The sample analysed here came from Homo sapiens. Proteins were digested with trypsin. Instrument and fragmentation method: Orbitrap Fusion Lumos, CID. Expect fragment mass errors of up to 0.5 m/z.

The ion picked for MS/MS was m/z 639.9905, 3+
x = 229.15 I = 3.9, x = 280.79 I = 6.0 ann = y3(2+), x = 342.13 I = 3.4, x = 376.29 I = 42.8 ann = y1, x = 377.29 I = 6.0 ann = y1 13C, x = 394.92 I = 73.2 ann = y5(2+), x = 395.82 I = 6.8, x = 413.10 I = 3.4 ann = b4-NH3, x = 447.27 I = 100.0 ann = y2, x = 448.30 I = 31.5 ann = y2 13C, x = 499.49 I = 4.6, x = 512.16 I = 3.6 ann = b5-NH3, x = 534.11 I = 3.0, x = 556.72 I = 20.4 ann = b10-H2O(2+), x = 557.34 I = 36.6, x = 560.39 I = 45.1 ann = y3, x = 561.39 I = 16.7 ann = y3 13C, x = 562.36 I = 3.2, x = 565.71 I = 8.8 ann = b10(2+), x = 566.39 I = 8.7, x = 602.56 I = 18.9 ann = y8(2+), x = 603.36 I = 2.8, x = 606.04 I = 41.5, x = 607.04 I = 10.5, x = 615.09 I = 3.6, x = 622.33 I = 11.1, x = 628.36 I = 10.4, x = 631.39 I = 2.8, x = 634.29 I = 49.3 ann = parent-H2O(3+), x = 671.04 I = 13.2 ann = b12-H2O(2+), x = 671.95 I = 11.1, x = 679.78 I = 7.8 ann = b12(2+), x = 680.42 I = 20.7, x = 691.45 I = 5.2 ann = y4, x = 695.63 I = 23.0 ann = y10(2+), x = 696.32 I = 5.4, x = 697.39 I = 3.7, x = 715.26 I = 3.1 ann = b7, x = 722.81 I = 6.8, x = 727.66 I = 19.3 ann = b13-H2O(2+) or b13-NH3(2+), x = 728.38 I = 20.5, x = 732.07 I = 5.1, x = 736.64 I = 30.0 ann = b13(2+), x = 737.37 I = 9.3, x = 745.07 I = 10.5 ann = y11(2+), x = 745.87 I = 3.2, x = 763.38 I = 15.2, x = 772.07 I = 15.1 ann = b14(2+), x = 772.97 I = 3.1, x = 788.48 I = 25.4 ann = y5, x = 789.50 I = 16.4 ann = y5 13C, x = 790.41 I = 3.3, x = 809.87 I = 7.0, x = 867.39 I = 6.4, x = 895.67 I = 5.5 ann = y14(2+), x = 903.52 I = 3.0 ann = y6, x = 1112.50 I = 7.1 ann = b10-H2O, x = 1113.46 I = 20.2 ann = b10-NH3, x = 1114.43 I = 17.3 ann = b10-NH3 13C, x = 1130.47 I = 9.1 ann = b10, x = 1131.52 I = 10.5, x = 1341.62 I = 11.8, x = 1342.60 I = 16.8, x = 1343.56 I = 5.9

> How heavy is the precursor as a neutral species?
The expression (m/z − 1.00728) × 3 evaluates to 1916.950 Da.

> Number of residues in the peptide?
15 residues.

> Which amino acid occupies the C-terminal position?
Lysine, symbol K.

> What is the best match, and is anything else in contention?
QGDEVSVHYDPMIAK(tmt)
Match probability: 99%

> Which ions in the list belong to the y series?
y1, y2, y3, y4, y5, y6, y8, y10, y11 and y14.

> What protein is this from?
Methylcrotonoyl-CoA carboxylase subunit alpha, mitochondrial (MCCC1, Q96RQ3), residues 422 to 436.

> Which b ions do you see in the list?
b7, b10, b12, b13 and b14.